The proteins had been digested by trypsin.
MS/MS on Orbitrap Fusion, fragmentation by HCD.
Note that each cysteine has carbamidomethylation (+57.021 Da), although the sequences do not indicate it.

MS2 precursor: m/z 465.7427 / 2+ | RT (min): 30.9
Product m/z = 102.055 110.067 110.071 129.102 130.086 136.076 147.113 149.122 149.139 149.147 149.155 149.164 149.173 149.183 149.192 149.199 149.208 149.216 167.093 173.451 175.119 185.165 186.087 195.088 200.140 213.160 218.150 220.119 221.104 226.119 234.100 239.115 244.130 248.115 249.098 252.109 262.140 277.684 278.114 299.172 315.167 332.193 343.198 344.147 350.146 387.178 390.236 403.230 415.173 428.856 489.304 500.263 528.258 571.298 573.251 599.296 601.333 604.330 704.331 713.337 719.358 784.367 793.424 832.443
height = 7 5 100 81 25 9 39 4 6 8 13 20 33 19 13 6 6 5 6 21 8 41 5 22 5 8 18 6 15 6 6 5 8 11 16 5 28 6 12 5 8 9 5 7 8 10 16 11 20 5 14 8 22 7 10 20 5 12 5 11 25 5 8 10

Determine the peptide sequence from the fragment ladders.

Neutral precursor mass: 929.471 Da, from m/z 465.7427 at charge 2+.

The y ladder begins at 19.018 (water plus a proton) and is read from the C-terminus:
y1 147.113: +128.095 = K
y2 218.150: +71.037 = A
y3 332.193: +114.043 = N
y4 403.230: +71.037 = A
y? 793.424: +390.194 = a gap of unknown composition
Intact peptide (MH+) less the final y ion: 137.05 = H

b series from the N-terminal end, starting value H+ (1.007):
b2 195.088: +194.081 = possibly G + H (order not shown)
b3 252.109: +57.021 = G
b4 415.173: +163.064 = Y
b5 528.258: +113.085 = L/I
b6 599.296: +71.038 = A
b7 713.337: +114.041 = N
b8 784.367: +71.030 = A
How far from the last b ion to MH+ minus water? 128.10 = K

Given the precursor mass, the b ion at 195.088 and the y ion at 793.424 break bonds that are 57.03 apart: G

HGGYLANAK is the matched peptide, and its calculated mass is 929.472 Da. The mass differences alone cannot distinguish L from I.

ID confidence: high, 99%
Peak identities: 147.113 y1 +K | 218.150 y2 +A | 332.193 y3 +N | 403.230 y4 +A | 793.424 y8 | 195.088 b2 +HG | 252.109 b3 +G | 415.173 b4 +Y | 528.258 b5 +L | 599.296 b6 +A | 713.337 b7 +N | 784.367 b8 +A | 129.102 y1-H2O | 130.086 y1-NH3 | 200.140 y2-H2O | 315.167 y3-NH3 | 234.100 b3-H2O | 167.093 a2 | 387.178 a4 | 500.263 a5 | 571.298 a6 | 278.114 internal-GGY | 299.172 internal-LAN | 110.071 immonium H | 136.076 immonium Y
Looks chimeric with: VLDDVKDK/2 at m/z 466.26, with 213.160 b2 | 262.140 y2 | 390.236 y3 | 489.304 y4 | 604.330 y5 | 719.358 y6 | 832.443 y7